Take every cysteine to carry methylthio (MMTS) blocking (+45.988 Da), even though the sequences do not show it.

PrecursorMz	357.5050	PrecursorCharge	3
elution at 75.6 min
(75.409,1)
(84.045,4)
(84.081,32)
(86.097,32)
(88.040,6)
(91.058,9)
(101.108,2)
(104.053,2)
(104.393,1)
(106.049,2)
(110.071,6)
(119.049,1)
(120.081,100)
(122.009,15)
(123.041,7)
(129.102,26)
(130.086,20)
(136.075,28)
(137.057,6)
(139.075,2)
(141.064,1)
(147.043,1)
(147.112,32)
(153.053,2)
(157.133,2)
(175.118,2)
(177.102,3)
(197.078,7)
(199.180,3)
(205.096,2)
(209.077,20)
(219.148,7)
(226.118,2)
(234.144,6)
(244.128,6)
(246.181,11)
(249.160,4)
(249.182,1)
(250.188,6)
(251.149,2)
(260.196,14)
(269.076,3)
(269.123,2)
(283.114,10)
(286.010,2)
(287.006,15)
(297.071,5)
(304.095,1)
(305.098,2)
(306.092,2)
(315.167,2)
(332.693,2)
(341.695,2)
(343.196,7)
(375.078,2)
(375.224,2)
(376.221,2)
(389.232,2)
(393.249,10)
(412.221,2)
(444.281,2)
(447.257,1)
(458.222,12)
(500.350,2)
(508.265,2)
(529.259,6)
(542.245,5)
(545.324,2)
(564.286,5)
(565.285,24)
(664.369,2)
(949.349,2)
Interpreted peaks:
120.081  imm(F)
84.081  imm(K-NH3)
147.112  y(1)+
129.102  y(1)-H2O+
130.086  y(1)-NH3+
458.222  b(4)+
246.181  y(2)+
393.249  y(3)+
343.196  b(3)+
529.259  b(5)+
244.128  b(2)+
88.040  imm(D)
542.245  y(4)+
226.118  b(2)-H2O+
101.108  a(1)+
376.221  y(3)-NH3+
ID: KDVDACFVK, 99%
Modified residues: only the fixed ones
Chemical formula: C46H75N11O14S2
Calculated mass: 1069.4936 Da
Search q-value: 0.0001
Protein's organism: Saccharomyces cerevisiae
Precursor neutral mass: 1069.493 Da

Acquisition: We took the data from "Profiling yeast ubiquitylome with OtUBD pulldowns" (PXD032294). Origin (species): Saccharomyces cerevisiae. Conditions of this sample: material: whole cell lysate, affinity pulldown eluate; medium: YPD; time: mid-exponential phase. The proteins were cleaved with trypsin. Run on Q Exactive.